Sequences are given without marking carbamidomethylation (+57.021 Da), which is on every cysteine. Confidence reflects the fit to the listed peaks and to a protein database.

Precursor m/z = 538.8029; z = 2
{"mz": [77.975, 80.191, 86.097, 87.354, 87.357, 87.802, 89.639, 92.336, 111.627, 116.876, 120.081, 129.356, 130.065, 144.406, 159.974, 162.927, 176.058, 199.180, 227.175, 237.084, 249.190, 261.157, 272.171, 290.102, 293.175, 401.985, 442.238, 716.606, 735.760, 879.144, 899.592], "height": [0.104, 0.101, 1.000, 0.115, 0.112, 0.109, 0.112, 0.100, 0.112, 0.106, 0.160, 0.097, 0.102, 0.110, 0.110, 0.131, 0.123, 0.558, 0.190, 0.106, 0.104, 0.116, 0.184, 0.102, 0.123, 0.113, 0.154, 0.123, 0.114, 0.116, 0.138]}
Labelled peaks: y2 = 261.157; b2 = 227.175; a2 = 199.180; imm. L/I = 86.097; imm. F = 120.081
Peptide call: LLEAIFENK
Estimated probability: 90%
Next best: none found
Modified residues: none; Matched intensity: 40%; Cleavages seen: 2 of 8; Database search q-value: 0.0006; Stretches of unproven order: E3-E7, N8-K9

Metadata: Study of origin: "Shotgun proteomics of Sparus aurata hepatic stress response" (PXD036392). Material from Sparus aurata was analysed. Label-free shotgun proteomics of gilthead seabream liver to characterise the hepatic stress response. Three separate trials (overcrowding, repeated net handling with air exposure, and hypoxia) each compared a control group with a challenged group in triplicate tanks, with two fish sampled per tank. Protease used: trypsin. The mass spectrometer used for acquisition was Q Exactive.